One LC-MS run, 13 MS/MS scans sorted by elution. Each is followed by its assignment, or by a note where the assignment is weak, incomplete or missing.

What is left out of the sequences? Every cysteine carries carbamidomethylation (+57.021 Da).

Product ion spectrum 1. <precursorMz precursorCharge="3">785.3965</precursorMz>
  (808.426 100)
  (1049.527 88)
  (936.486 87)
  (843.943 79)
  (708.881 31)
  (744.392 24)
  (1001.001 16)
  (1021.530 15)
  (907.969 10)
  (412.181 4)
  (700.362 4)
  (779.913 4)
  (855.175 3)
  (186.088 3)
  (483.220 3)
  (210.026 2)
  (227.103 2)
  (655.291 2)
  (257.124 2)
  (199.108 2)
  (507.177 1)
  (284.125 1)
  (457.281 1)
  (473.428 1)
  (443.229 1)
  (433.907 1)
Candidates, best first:
- ANAPEGQAGAAPAARPGGAPAAGGGGPR - 90%
Formula: C97H156N36O33
Calculated mass: 2353.1636 Da
Mass error: +1.7 ppm
Bond coverage: 12 of 27
Matched peaks: b2 = 186.088; internal PE-CO = 199.108; internal PE = 227.103; b3 = 257.124; internal PEG = 284.125; internal NAPE = 412.181; y5 = 443.229; b5 = 483.220; y17-NH3^2 = 700.362; y17^2 = 708.881; y18^2 = 744.392; y19^2 = 779.913; y20^2 = 808.426; y21^2 = 843.943; y22^2 = 907.969; y23^2 = 936.486; y24^2 = 1001.001; y13 = 1021.530; y25^2 = 1049.527

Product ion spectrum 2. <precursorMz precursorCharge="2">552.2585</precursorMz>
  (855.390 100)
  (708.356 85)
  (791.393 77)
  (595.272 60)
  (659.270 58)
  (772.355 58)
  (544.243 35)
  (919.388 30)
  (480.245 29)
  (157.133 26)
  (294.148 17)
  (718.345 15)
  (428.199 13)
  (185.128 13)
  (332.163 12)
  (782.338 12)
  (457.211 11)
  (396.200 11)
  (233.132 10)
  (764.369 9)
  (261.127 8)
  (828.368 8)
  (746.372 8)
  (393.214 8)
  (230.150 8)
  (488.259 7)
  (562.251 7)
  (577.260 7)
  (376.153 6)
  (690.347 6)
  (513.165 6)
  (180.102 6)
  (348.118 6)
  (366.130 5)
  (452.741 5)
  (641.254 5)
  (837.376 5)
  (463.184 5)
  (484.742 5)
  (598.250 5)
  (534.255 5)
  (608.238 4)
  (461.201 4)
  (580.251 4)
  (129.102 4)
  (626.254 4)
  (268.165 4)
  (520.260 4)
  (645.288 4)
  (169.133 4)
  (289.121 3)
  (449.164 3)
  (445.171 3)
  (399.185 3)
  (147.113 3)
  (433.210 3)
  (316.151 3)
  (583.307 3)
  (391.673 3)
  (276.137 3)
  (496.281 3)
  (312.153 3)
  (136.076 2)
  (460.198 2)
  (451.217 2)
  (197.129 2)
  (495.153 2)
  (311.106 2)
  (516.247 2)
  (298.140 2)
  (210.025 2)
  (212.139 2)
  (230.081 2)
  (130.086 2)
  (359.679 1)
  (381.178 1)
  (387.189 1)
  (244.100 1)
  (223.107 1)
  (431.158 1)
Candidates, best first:
- ALM(ox)IDSYM(ox)K - 99%
Formula: C47H78N10O16S2
Calculated mass: 1102.5039 Da
Mass error: -1.3 ppm
Bond coverage: 7 of 8
Matched peaks: y1-H2O = 129.102; y1-NH3 = 130.086; imm. Y = 136.076; y1 = 147.113; a2 = 157.133; b2 = 185.128; y2-CH4SO = 230.150; b3-CH4SO = 268.165; y2-H2O = 276.137; y2 = 294.148; internal IDS-H2O = 298.140; internal IDS = 316.151; b3 = 332.163; internal DSY-H2O = 348.118; internal DSY = 366.130; internal M(ox)ID = 376.153; y3-CH4SO = 393.214; y7-CH4SO^2 = 428.199; y3 = 457.211; y7^2 = 460.198; internal M(ox)IDS = 463.184; y4-CH4SO = 480.245; internal DSYM(ox) = 513.165; precursor-CH4SO^2 = 520.260; y4 = 544.243; b6-CH4SO = 583.307; y5-CH4SO = 595.272; y5-H2O = 641.254; y5 = 659.270; y6-CH4SO = 708.356; b7-CH4SO = 746.372; y6 = 772.355; y7-CH4SO = 855.390; y7 = 919.388

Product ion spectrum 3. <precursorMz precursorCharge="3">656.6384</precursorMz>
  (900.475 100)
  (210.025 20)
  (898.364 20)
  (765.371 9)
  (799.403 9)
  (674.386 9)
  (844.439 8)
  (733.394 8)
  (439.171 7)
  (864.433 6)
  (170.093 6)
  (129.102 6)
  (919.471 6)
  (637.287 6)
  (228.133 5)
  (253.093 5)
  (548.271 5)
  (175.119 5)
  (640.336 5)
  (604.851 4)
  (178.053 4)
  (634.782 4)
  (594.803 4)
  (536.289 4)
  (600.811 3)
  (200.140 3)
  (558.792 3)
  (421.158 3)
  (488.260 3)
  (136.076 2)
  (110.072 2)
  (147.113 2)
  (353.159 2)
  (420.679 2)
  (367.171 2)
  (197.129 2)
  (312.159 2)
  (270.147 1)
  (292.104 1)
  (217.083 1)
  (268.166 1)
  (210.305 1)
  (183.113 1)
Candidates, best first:
- HDWPEDCKPESEALVR - 90%
Formula: C84H126N24O29S
Calculated mass: 1966.8843 Da
Mass error: +4.6 ppm
Bond coverage: 6 of 15
Matched peaks: imm. H = 110.072; y1 = 175.119; internal ES = 217.083; b2 = 253.093; b3-H2O = 421.158; b3 = 439.171; y10^2 = 594.803; y6 = 674.386; y13^2 = 765.371; y8 = 900.475

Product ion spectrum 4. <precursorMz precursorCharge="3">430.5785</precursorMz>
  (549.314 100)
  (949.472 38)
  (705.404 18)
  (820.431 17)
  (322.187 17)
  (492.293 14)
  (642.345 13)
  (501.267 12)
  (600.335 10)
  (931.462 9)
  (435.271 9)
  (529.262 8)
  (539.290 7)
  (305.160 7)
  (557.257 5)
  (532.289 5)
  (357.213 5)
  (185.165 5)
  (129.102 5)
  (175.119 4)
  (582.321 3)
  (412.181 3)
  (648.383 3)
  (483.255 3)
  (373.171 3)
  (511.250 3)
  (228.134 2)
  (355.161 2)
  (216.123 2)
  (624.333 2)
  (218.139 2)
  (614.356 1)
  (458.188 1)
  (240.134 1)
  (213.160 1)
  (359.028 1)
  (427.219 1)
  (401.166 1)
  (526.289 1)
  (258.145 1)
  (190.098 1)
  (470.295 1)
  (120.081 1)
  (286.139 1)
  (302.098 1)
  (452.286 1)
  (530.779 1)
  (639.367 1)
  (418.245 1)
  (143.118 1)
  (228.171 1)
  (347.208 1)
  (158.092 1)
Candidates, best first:
- IVKEDGVGGLFR - 99%
Formula: C58H96N16O17
Calculated mass: 1288.7139 Da
Mass error: -0.2 ppm
Bond coverage: 10 of 11
Matched peaks: imm. F = 120.081; y1-NH3 = 158.092; y1 = 175.119; a2 = 185.165; b2 = 213.160; y3^2 = 218.139; internal GGL = 228.134; internal VK = 228.171; internal KE-H2O = 240.134; internal KE = 258.145; internal EDG = 302.098; y2-NH3 = 305.160; y2 = 322.187; internal KED-H2O = 355.161; internal VKE = 357.213; internal KED = 373.171; internal EDGV = 401.166; y3-NH3 = 418.245; y3 = 435.271; b4-H2O = 452.286; b4 = 470.295; y4 = 492.293; y10-NH3^2 = 530.779; y5-NH3 = 532.289; y10^2 = 539.290; y5 = 549.314; b6-H2O = 624.333; b6 = 642.345; y6 = 648.383; y7 = 705.404; y8 = 820.431; y9-H2O = 931.462; y9 = 949.472

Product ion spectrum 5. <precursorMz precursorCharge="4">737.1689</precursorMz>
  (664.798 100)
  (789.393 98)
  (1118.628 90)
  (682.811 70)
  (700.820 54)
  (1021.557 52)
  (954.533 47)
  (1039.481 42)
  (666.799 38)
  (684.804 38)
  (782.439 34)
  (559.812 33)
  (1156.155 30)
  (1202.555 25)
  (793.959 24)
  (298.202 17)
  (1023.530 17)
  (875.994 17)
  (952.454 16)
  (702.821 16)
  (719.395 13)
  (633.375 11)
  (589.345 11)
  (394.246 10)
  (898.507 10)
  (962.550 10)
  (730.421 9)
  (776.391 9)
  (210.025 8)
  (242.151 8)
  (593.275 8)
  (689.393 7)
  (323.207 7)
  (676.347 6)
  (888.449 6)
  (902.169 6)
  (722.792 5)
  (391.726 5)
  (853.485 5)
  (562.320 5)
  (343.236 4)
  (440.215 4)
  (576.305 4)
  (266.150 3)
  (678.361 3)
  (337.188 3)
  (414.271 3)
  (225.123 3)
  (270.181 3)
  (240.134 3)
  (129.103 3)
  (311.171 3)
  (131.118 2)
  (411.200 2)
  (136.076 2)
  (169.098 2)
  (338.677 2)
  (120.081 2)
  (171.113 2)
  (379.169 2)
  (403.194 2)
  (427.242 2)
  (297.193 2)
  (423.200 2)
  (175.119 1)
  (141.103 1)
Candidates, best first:
- IQPPAKPPTPPAPPKPAAAPPAAPAAEAPVK - 90%
Formula: C138H221N35O36
Calculated mass: 2944.6538 Da
Mass error: -2.5 ppm
Bond coverage: 9 of 30
Matched peaks: y1-H2O = 129.103; b2-NH3 = 225.123; internal PAA = 240.134; b2 = 242.151; internal PPA = 266.150; internal PAK = 297.193; internal PAAA = 311.171; internal KPP = 323.207; internal AAPP = 337.188; y3 = 343.236; y8^2 = 391.726; internal PPAK = 394.246; y4 = 414.271; y9^2 = 427.242; internal PAAEA = 440.215; y12^2 = 559.812; b12-H2O^2 = 589.345; y8 = 782.439; y9 = 853.485; y19^2 = 875.994; y29^3 = 902.169; b20-NH3^2 = 954.533; y11 = 1021.557; y12 = 1118.628; y25^2 = 1156.155

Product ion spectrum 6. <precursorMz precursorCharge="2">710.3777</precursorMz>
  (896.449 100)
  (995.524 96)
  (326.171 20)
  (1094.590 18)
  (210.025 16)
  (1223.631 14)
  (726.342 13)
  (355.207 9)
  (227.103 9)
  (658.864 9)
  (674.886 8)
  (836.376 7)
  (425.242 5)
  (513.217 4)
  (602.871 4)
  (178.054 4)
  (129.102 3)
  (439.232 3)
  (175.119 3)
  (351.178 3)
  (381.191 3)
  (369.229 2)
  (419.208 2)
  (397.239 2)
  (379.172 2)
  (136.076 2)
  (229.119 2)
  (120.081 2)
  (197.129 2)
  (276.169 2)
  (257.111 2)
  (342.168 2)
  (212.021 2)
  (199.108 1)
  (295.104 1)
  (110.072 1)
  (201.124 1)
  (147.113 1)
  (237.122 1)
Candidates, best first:
- VPEVVGLTYGETR - 99%
Formula: C63H102N16O21
Calculated mass: 1418.7405 Da
Mass error: +0.2 ppm
Bond coverage: 7 of 12
Matched peaks: imm. Y = 136.076; y1 = 175.119; b2 = 197.129; internal PE-CO = 199.108; internal EV-CO = 201.124; internal PE = 227.103; internal EV = 229.119; y2 = 276.169; b3 = 326.171; b4 = 425.242; y6 = 726.342; y8 = 896.449; y9 = 995.524; y10 = 1094.590; y11 = 1223.631

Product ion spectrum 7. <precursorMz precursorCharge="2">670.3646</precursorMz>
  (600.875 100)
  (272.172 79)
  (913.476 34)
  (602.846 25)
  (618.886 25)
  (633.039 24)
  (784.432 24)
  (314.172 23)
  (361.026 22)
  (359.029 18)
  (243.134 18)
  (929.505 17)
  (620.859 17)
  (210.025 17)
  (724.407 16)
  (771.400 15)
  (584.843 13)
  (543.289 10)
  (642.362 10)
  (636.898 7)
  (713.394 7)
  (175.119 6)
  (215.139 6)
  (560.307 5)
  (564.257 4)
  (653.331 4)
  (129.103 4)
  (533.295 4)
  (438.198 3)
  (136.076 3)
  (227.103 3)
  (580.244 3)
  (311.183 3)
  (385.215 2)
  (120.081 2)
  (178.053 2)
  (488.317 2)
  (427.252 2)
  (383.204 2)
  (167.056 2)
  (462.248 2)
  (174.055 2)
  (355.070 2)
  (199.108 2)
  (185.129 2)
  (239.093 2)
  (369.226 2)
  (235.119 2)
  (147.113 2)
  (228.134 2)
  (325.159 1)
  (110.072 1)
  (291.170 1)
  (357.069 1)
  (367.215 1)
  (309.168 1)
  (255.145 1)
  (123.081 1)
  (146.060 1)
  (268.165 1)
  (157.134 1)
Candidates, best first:
- LEALEAAVGVDPR - 99%
Formula: C58H98N16O20
Calculated mass: 1338.7143 Da
Mass error: +0.2 ppm
Bond coverage: 9 of 12
Matched peaks: y1 = 175.119; a2 = 215.139; internal AVG = 228.134; b2 = 243.134; y2-NH3 = 255.145; y2 = 272.172; b3 = 314.172; b4 = 427.252; y5 = 543.289; y6 = 642.362; y7 = 713.394; y8 = 784.432; y9 = 913.476

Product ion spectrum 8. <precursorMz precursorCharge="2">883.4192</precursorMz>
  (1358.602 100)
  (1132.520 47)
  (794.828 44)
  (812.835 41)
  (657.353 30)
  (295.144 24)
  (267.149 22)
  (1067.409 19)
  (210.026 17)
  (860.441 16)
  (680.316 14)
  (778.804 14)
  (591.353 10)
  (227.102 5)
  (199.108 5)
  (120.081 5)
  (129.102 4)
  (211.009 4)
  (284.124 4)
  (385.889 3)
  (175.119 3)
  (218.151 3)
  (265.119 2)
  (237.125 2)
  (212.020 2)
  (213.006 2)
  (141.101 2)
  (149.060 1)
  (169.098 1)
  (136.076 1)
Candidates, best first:
- FFLPEGSEDSPEAAAAK - 90%
Formula: C79H116N18O28
Calculated mass: 1764.8206 Da
Mass error: +1.8 ppm
Bond coverage: 5 of 16
Matched peaks: imm. F = 120.081; y1-H2O = 129.102; internal PE-CO = 199.108; y2 = 218.151; internal PE = 227.102; a2 = 267.149; internal PEG = 284.124; b2 = 295.144; y7 = 657.353; y12 = 1132.520; y14 = 1358.602

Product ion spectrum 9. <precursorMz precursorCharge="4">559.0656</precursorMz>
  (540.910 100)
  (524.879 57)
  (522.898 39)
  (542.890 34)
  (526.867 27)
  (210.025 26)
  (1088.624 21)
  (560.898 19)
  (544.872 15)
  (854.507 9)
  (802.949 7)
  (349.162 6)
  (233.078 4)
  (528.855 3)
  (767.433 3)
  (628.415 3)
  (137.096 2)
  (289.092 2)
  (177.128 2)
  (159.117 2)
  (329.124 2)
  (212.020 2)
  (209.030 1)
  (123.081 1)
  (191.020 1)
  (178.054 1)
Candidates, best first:
- ATLLTEAGLM(ox)KPHPEVVAALR - 90%
Formula: C99H169N27O29S
Calculated mass: 2232.2300 Da
Mass error: +1.5 ppm
Bond coverage: 5 of 20
Matched peaks: y6 = 628.415; y14^2 = 767.433; y15^2 = 802.949; y8 = 854.507; y10 = 1088.624

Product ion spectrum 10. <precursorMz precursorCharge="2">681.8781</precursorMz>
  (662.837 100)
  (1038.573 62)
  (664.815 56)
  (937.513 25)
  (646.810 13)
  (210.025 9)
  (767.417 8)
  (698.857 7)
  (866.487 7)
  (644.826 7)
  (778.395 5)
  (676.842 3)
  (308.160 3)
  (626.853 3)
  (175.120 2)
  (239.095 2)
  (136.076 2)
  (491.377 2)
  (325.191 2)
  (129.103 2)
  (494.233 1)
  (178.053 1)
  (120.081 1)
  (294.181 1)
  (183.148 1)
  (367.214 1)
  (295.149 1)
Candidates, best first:
- NPLTAVNEVLHR - 90%
Formula: C59H99N19O18
Calculated mass: 1361.7415 Da
Mass error: +0.1 ppm
Bond coverage: 5 of 11
Matched peaks: y1 = 175.120; y2-NH3 = 295.149; b3-NH3 = 308.160; b3 = 325.191; y6 = 767.417; y7 = 866.487; y8 = 937.513; y9 = 1038.573

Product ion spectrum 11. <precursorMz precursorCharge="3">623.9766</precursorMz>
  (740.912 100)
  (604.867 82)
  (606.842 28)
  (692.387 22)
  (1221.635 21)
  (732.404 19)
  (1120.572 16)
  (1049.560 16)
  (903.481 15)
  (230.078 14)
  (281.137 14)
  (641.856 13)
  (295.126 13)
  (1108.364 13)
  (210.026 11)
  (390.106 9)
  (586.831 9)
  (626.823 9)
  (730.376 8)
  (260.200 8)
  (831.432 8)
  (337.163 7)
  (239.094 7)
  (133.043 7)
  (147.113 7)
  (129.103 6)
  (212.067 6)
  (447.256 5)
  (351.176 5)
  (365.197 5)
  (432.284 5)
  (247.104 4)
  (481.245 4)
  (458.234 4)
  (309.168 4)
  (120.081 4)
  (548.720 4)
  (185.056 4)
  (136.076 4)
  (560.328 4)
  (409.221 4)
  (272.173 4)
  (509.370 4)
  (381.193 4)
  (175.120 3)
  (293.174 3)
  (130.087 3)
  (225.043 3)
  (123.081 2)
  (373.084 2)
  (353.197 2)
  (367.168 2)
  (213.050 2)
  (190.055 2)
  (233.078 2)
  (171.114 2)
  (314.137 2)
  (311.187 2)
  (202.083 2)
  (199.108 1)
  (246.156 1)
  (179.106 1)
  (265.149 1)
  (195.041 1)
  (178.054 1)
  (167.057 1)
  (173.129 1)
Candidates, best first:
- DNCPTYLREAAFATLK - 99%
Formula: C82H128N22O26S
Calculated mass: 1868.9091 Da
Mass error: -0.6 ppm
Bond coverage: 8 of 15
Matched peaks: imm. F = 120.081; y1-H2O = 129.103; y1-NH3 = 130.087; imm. C(cam) = 133.043; imm. Y = 136.076; y1 = 147.113; a2 = 202.083; b2-H2O = 212.067; b2-NH3 = 213.050; b2 = 230.078; y2 = 260.200; b3-NH3 = 373.084; b3 = 390.106; y4 = 432.284; y10^2 = 560.328; y11^2 = 641.856; y12^2 = 692.387; y13-NH3^2 = 732.404; y13^2 = 740.912

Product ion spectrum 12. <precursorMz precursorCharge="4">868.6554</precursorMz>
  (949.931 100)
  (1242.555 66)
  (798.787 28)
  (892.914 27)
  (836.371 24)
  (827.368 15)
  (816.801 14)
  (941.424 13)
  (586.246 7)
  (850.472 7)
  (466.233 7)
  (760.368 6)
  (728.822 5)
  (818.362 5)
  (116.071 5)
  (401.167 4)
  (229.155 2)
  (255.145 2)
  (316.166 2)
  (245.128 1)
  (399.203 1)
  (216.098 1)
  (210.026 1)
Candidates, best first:
- ADEACHAHVNHTLSQLNPSTDANPFATGASQLP - 60%
Matched peaks: y1 = 116.071; internal SQ = 216.098; y2 = 229.155; internal PF = 245.128; internal PFA = 316.166; internal PSTD = 401.167; internal PSTDAN = 586.246; b13^2 = 728.822; b15-H2O^2 = 827.368; b15^2 = 836.371; b16^2 = 892.914; b17-NH3^2 = 941.424; b17^2 = 949.931; b23^2 = 1242.555

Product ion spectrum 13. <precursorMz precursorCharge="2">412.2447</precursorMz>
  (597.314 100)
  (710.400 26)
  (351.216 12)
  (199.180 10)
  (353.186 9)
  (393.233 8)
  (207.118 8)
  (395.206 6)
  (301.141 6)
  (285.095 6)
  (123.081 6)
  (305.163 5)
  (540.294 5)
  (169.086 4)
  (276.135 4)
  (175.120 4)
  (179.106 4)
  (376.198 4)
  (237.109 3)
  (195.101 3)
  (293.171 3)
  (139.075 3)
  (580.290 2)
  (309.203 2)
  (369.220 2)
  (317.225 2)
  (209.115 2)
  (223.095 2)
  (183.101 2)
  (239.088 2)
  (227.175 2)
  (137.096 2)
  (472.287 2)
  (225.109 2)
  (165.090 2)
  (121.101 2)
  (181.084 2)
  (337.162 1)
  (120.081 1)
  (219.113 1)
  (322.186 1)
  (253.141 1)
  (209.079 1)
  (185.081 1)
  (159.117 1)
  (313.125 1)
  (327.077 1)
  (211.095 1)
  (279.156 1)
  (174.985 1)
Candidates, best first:
- LLGFAFR - 99%
Formula: C41H62N10O8
Calculated mass: 822.4752 Da
Mass error: -0.4 ppm
Bond coverage: 5 of 6
Matched peaks: imm. F = 120.081; y1 = 175.120; a2 = 199.180; internal FA = 219.113; b2 = 227.175; internal GFA = 276.135; y2-NH3 = 305.163; y2 = 322.186; y3-NH3 = 376.198; y4 = 540.294; y5-NH3 = 580.290; y5 = 597.314; y6 = 710.400

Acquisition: Species sampled: Chlamydomonas reinhardtii. Lipid droplets isolated by sucrose gradient flotation from French-press lysed N-starved cells, detergent and salt washed, trypsin digested, nanoLC-MS/MS on Q Exactive HF, label-free. Experimental condition: material: isolated lipid droplets; treatment: nitrogen starvation; genotype: wild type. Proteins were cut into peptides with trypsin. The mass spectrometer was Q Exactive HF.